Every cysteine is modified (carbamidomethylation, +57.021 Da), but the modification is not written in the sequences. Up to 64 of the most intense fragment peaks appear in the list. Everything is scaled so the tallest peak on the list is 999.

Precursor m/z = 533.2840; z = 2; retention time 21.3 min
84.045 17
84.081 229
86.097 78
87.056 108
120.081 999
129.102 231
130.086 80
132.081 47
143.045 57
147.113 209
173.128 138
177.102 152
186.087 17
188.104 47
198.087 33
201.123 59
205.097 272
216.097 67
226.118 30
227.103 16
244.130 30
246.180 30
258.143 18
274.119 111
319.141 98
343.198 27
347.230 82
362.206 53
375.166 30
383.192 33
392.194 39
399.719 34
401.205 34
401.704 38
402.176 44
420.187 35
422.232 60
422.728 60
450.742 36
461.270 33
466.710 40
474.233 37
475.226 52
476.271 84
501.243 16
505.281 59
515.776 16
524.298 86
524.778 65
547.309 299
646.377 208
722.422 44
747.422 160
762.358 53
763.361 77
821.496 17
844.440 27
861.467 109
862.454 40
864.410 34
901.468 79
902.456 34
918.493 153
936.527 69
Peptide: FGNTVAETVK, probability 0.99
Modified residues: none; Precursor mass error: +3.0 ppm; Cleavages seen: 9 of 9; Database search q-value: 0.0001; Taxon: Psylliodes chrysocephalus; Order not fixed by the main ion series: none
Ions assigned:
84.045  imm(E-H2O)
84.081  imm(K-NH3)
87.056  imm(N)
120.081  imm(F)
129.102  y1-H2O
130.086  y1-NH3
147.113  y1
173.128  TV-CO internal
177.102  a2
188.104  NT-CO internal
198.087  NT-H2O internal
201.123  TV internal
205.097  b2
216.097  NT internal
246.180  y2
319.141  b3
347.230  y3
392.194  a4
401.205  TVAE internal
402.176  b4-H2O
420.187  b4
422.232  y8-H2O 2+
422.728  y8-NH3 2+
450.742  y9-H2O 2+
476.271  y4
501.243  b5-H2O
547.309  y5
646.377  y6
747.422  y7
844.440  y8-NH3
861.467  y8
901.468  y9-NH3
918.493  y9

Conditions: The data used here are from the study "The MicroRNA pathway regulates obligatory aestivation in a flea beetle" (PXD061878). Species sampled: Psylliodes chrysocephalus. Conditions of this sample: material: whole body, adult females (pool of 4). The proteins underwent trypsin digestion. Peptides were fragmented with HCD and the spectra were recorded on Q Exactive.